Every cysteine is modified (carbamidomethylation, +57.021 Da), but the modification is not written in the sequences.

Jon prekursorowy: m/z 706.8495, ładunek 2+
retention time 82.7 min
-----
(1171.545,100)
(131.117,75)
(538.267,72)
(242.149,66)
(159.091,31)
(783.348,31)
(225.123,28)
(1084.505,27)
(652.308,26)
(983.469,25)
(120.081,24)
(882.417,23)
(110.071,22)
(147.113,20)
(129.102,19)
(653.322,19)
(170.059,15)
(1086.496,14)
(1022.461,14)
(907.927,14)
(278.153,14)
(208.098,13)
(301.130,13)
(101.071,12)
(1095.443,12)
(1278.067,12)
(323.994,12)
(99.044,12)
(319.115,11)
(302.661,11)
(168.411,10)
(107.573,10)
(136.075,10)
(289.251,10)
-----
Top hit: LQSTTVMNPYMK [0.99]
Mods: none
Formula: C61H101N15O19S2
Bond coverage: 9 of 11
From protein: Apolipoprotein B-100 (APOB, P04114)
Location: 4542-4553
Precursor neutral mass: 1411.684 Da
Fragment assignments:
immonium Q	101.071
y1-H2O	129.102
immonium Y	136.075
y1	147.113
b2-NH3	225.123
b2	242.149
y2	278.153
y4	538.267
y5	652.308
y6	783.348
y7	882.417
y8	983.469
y9	1084.505
y10	1171.545

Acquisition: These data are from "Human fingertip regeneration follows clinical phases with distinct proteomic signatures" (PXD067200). The sample material stems from Homo sapiens. Experimental condition: material: wound fluid; clinical group: fingertip amputation wound; treatment: silicone finger cap. Proteins were subjected to digestion with trypsin. Instrument = Q Exactive HF.